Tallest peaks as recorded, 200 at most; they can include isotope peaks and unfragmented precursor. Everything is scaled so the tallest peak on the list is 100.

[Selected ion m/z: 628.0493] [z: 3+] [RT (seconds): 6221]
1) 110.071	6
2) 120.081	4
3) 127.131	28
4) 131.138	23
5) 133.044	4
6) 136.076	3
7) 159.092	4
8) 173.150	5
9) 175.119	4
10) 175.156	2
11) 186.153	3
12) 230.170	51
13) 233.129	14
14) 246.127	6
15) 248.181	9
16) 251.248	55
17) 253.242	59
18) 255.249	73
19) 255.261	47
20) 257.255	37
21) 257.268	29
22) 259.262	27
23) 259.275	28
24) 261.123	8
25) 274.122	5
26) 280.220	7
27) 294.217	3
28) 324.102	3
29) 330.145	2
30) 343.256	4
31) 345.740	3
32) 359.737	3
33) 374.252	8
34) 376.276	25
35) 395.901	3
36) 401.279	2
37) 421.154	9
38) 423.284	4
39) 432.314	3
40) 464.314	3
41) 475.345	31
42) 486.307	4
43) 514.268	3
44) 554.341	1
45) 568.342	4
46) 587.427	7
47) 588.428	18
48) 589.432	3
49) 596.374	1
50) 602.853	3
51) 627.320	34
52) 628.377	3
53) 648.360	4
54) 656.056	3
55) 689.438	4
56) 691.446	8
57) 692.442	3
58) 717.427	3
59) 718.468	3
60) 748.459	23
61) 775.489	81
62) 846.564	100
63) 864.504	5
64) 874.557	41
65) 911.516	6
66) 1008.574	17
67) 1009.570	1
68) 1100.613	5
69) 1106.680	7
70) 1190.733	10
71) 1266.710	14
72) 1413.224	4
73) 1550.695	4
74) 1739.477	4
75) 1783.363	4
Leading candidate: (+229.16)-K(+229.16)MGVPYC(+57.02)IVK(+229.16) (firm, 99%)
Modified residues: a TMT 6/10/11-plex tag on the N-terminus, a TMT 6/10/11-plex tag on K1, carbamidomethylation on C7 and a TMT 6/10/11-plex tag on K10; Molecular formula: C78[13C]12H151N16[15N]3O19S2; Calculated mass: 1881.1189 Da; Error: +3.8 ppm; Bond coverage: 9 of 9; Source protein: 60S ribosomal protein L7a (A0A3Q2E8Q3); Species: Cyprinodon variegatus; Precursor neutral mass: 1881.126 Da; Stretches of unproven order: none
Fragment assignments:
reporter ion	127.131
reporter ion	131.138
Imm-C(cam)	133.044
Imm-Y	136.076
whole tag	230.170
b1^2+	294.217
b2^2+	359.737
y1	376.276
internal-PYC(+57.02)	421.154
y2	475.345
b5^2+	486.307
b1	587.427
y3	588.428
y3 M+1	589.432
y9^2+	648.360
b2	718.468
y4	748.459
b3	775.489
a4	846.564
b4	874.557
y5	911.516
y6	1008.574
y6 M+1	1009.570

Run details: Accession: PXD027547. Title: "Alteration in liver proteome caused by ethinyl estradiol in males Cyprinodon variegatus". The sample was obtained from Cyprinodon variegatus. Sample conditions: run type: fraction series; material: liver; sex: male; TMT mix: 5 ethinyl estradiol 100 ng/L pools and 5 solvent control (DMSO) pools; time: 7 days exposure. Proteins were subjected to digestion with trypsin. Mass spectrometer: LTQ Orbitrap Elite.